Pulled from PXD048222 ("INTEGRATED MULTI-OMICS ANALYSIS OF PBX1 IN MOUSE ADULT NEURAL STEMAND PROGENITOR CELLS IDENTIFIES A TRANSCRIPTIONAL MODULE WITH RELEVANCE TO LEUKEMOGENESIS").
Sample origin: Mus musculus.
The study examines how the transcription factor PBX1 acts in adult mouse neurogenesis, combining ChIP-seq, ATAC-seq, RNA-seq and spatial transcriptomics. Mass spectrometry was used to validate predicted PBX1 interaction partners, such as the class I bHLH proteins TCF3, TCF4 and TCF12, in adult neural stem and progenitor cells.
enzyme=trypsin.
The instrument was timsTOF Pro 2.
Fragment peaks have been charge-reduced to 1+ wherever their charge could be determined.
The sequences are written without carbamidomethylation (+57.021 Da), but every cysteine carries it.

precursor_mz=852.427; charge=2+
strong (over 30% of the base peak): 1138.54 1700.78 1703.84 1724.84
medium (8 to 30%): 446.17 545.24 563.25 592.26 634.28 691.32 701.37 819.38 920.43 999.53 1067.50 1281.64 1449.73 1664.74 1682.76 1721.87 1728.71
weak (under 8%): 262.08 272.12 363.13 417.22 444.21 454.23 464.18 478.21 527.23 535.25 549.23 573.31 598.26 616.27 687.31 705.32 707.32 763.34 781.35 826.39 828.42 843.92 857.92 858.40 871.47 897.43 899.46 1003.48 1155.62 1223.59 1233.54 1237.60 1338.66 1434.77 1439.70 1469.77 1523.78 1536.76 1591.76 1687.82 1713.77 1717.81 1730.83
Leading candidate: SM(+15.99)ASGVGVGAGLGGGLNQR 0.70
Precursor neutral mass: 1702.839 Da
Peak annotations: 417.22 (y3) | 549.23 (b6) | 687.31 (b8-H2O) | 701.37 (y7) | 705.32 (b8) | 871.47 (y9) | 999.53 (y11) | 1003.48 (b12) | 1155.62 (y13) | 1469.77 (y17) | 1703.84 (parent)